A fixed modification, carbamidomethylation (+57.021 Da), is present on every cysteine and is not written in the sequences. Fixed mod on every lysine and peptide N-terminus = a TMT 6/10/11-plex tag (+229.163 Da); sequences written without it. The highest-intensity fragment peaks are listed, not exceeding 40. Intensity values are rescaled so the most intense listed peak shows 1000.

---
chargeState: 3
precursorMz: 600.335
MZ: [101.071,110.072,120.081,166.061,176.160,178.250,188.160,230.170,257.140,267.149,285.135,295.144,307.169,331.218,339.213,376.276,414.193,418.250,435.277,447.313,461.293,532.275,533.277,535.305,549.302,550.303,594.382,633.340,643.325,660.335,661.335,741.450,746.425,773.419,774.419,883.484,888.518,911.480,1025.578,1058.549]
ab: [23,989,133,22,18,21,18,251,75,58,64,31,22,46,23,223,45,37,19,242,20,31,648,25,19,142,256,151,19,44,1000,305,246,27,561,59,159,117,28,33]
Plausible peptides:
#1 TSDQIHFFFAK (secure, 99%)
Chemical formula: C80[13C]8H129N17[15N]2O21
Matched intensity: 92%
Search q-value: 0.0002
Precursor neutral mass: 1797.983 Da
Order not shown by the fragments: none
What each peak is: b4 661.335 | imm(H) 110.072 | b3 533.277 | b5 774.419 | y4 741.450 | y3 594.382 | whole tag 230.170 | a5 746.425 | y2 447.313 | y1 376.276 | y5 888.518 | a4 633.340 | imm(F) 120.081 | b6 911.480 | int. HF-CO 257.140 | int. HF 285.135 | a6 883.484 | int. FF-CO 267.149 | b1 331.218 | b2 418.250 | b7 1058.549 | int. FF 295.144 | y6 1025.578 | imm(Q) 101.071 | b4-H2O 643.325

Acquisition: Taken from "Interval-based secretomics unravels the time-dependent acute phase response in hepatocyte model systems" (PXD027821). The origin of the sample is Homo sapiens. Conditions of this sample: material: secretome (cell culture supernatant). Proteolysis: trypsin. The instrument in this experiment was Q Exactive.